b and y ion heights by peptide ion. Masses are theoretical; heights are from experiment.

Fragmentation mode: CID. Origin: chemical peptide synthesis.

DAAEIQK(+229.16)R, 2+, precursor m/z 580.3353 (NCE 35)
175.119|40[y1] 187.071|20[b2] 258.108|20[b3]
387.151|220[b4] 451.785|40[y5^2] 487.303|60[y6^2]
493.279|10[b7^2] 500.235|20[b5] 522.822|999[y7^2]
532.377|70[y2] 660.435|20[y3] 773.519|10[y4]
902.562|10[y5] 985.552|60[b7]

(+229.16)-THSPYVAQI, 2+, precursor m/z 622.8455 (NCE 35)
260.160|30[y2] 331.198|40[y3] 408.216|40[b5^2]
430.266|10[y4] 457.740|230[y8^2] 468.277|40[b2]
493.269|290[b7^2] 555.309|90[b3] 557.298|999[b8^2]
690.382|50[y6] 777.414|20[y7] 815.425|60[b5]
914.493|200[b6] 985.530|170[b7]

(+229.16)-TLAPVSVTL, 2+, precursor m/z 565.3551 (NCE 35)
233.150|473[y2] 332.218|26[y3] 419.250|79[y4]
444.302|158[b2] 515.339|263[b3] 615.371|158[y6]
711.460|184[b5] 798.492|105[b6] 799.492|26[y8]
897.561|999[b7]

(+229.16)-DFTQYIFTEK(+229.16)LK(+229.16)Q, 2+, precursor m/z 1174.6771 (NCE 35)
345.197|100[b1] 492.266|70[b2] 504.334|130[y2]
593.313|140[b3] 602.887|20[y6^2] 617.418|70[y3]
676.421|30[y7^2] 721.372|320[b4] 732.963|40[y8^2]
814.495|40[y9^2] 866.472|130[b10^2] 878.524|80[y10^2]
884.435|539[b5] 923.014|80[b11^2] 929.048|160[y11^2]
974.676|410[y4] 997.519|490[b6] 1002.582|769[y12^2]
1101.642|999[b12^2] 1103.719|240[y5] 1144.588|490[b7]
1204.767|300[y6] 1245.635|40[b8] 1351.835|599[y7]
1374.678|120[b9] 1464.919|320[y8] 1627.982|180[y9]
1731.936|100[b10] 1756.041|80[y10] 1845.020|140[b11]
1857.089|40[y11]

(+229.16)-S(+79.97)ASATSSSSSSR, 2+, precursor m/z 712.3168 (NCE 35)
262.151|80[y2] 305.643|50[y6^2] 349.183|90[y3]
397.169|170[b1] 399.683|60[y8^2] 436.215|150[y4]
468.206|110[b2] 514.236|80[y11^2] 523.247|100[y5]
555.238|400[b3] 610.279|300[y6] 626.275|200[b4]
697.311|999[y7] 798.359|220[y8] 814.355|30[b6]
869.396|180[y9] 901.387|60[b7] 956.428|220[y10]
988.419|50[b8] 1027.465|380[y11] 1075.451|40[b9]
1162.483|10[b10] 1249.515|200[b11]

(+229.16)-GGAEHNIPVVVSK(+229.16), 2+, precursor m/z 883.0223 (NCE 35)
287.192|30[b1] 376.276|190[y1] 398.201|90[b6^2]
415.250|70[b3] 454.743|30[b7^2] 463.308|160[y2]
542.850|30[y8^2] 544.293|230[b4] 552.804|30[b9^2]
562.376|230[y3] 651.872|40[b11^2] 661.445|190[y4]
675.901|30[y10^2] 681.352|140[b5] 695.388|60[b12^2]
739.930|60[y12^2] 760.513|20[y5] 795.395|609[b6]
857.566|999[y6] 908.479|450[b7] 970.650|90[y7]
1084.693|170[y8] 1104.600|80[b9] 1203.668|150[b10]
1221.752|230[y9] 1302.737|100[b11] 1389.769|10[b12]
1421.831|30[y11] 1478.853|60[y12]

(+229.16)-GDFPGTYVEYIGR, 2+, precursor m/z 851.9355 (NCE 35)
287.192|50[b1] 345.224|40[y3] 402.219|999[b2]
508.288|330[y4] 529.269|20[y9^2] 549.287|380[b3]
637.330|50[y5] 646.340|40[b4] 651.330|20[y11^2]
703.361|50[b5] 708.843|40[y12^2] 736.399|90[y6]
804.409|140[b6] 899.462|60[y7] 967.472|190[b7]
1000.510|40[y8] 1057.531|110[y9] 1066.541|130[b8]
1154.584|669[y10] 1195.583|360[b9] 1301.652|789[y11]
1358.647|110[b10] 1416.679|50[y12] 1471.731|50[b11]
1528.752|80[b12]